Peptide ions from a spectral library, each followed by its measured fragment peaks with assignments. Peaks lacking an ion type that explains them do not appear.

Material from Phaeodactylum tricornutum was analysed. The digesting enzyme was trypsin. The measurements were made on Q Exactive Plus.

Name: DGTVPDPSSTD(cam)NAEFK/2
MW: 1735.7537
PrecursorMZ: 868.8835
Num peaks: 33
120.080 57 imm(F)
129.102 172 y1-H2O
130.086 38 y1-NH3
147.112 107 y1
157.096 34 int(PS-CO)
173.055 54 b2
185.091 225 int(PS)
213.086 308 int(PD)
246.107 172 a3
256.091 999 b3-H2O
274.102 795 b3
294.179 137 y2
345.175 58 a4
355.159 314 b4-H2O
373.172 54 b4
397.171 33 int(PDPS)
405.212 31 y3-H2O
567.755 44 y10-H2O++
576.759 591 y10++
608.301 32 y5
634.268 37 y11++
682.799 152 y12++
780.347 83 y6
881.395 107 y7
968.428 175 y8
1055.457 145 y9
1134.503 45 y10-H2O
1135.492 43 y10-NH3
1152.511 978 y10
1267.538 120 y11
1346.585 35 y12-H2O
1347.591 53 y12-H2O isotope
1364.590 732 y12
Conf.: 90%

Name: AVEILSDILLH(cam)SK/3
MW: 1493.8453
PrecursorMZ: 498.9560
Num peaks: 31
110.071 21 imm(H)
129.102 127 y1-H2O
130.085 64 y1-NH3
143.117 999 a2
147.112 80 y1
171.112 297 b2
173.128 61 int(LS-CO)
183.112 17 int(LS-H2O)
199.180 170 int(IL-CO)
201.123 176 int(LS)
215.138 537 int(EI-CO)
225.122 30 int(EI-H2O)
227.175 66 int(IL)
229.117 152 int(VE)
234.144 58 y2
243.132 206 int(EI)
282.119 27 int(H(cam)S)
298.139 62 int(LSD-H2O)
300.154 72 b3
308.171 99 int(LH(cam))
316.148 112 int(LSD)
342.200 31 int(VEI)
410.214 69 y3-H2O
421.255 17 int(LLH(cam))
428.223 278 y3
485.268 81 y8++
541.306 176 y4
654.391 206 y5
767.473 113 y6
951.515 17 y8-H2O
969.533 288 y8
Conf.: 90%

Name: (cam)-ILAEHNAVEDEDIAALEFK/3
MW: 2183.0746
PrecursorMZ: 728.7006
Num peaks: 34
157.133 146 int(LA-CO)
171.111 232 b1
185.127 171 int(LA)
201.122 298 int(VE-CO)
227.065 128 int(ED-H2O)
229.117 131 int(VE)
243.133 133 int(LE)
245.075 255 int(ED)
252.107 125 int(HN)
256.200 999 a2
277.153 134 y2-NH3
284.195 273 b2
294.179 610 y2
368.191 353 b6++
385.205 107 int(AALE)
403.709 360 b7++
405.214 255 y3-H2O
423.221 203 y3
452.184 243 int(AEHN)
536.309 268 y4
607.344 345 y5
621.329 135 b5
678.381 614 y6
735.380 206 b6
791.468 206 y7
806.410 430 b7
905.477 287 b8
906.488 358 y8
1034.520 123 b9
1035.522 129 y9
1149.548 109 b10
1150.558 247 y10
1279.603 203 y11
1393.613 220 b12
Conf.: 90%

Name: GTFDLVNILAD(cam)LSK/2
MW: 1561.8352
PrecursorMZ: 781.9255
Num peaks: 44
120.080 999 imm(F)
129.102 142 y1-H2O
130.086 81 y1-NH3
131.081 164 a2
147.112 128 y1
159.076 289 b2
185.164 67 int(LV-CO)
200.138 76 int(NI-CO)
201.122 106 int(LS)
213.159 70 int(LV)
214.117 82 int(VN)
216.133 64 y2-H2O
228.133 127 int(NI)
229.117 136 int(DL)
234.144 279 y2
244.091 139 int(AD(cam))
258.143 82 int(D(cam)L-CO)
263.101 314 int(FD)
286.139 88 int(D(cam)L)
288.133 243 b3-H2O
327.202 132 int(LVN)
328.184 83 int(DLV)
341.216 103 int(NIL)
347.228 175 y3
357.176 358 int(LAD(cam))
364.149 146 int(TFD)
376.186 141 int(FDL)
403.160 158 b4-H2O
412.252 62 int(NILA)
421.170 328 b4
470.258 90 int(ILAD(cam))
506.258 117 a5
516.243 229 b5-H2O
519.274 392 y4
534.254 173 b5
590.312 625 y5
615.309 66 b6-H2O
703.395 694 y6
816.480 287 y7
913.497 77 y8-NH3
930.521 831 y8
1029.589 486 y9
1142.676 137 y10
1257.694 146 y11
Conf.: 90%

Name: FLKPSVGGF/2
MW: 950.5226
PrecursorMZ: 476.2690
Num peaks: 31
70.066 67 imm(P)
72.081 83 imm(V)
84.081 113 imm(K-NH3)
86.097 172 imm(L/I)
115.050 22 int(GG)
120.080 999 imm(F)
129.102 260 int(VG-CO)
157.096 19 int(VG)
166.085 480 y1
167.081 22 int(PS-H2O)
185.091 36 int(PS)
223.107 142 y2
226.154 29 int(KP)
233.164 215 a2
242.185 16 int(LK)
261.158 34 b2
266.149 51 int(PSV-H2O)
280.128 36 y3
284.159 58 int(PSV)
313.185 13 int(KPS)
341.180 38 int(PSVG)
379.195 16 y4
398.202 15 int(PSVGG)
412.253 27 int(KPSV)
469.274 22 b4-NH3
563.279 89 y6
672.403 17 b6
673.359 21 y7-H2O
691.373 137 y7
786.443 14 b8
804.458 17 y8
Conf.: 99%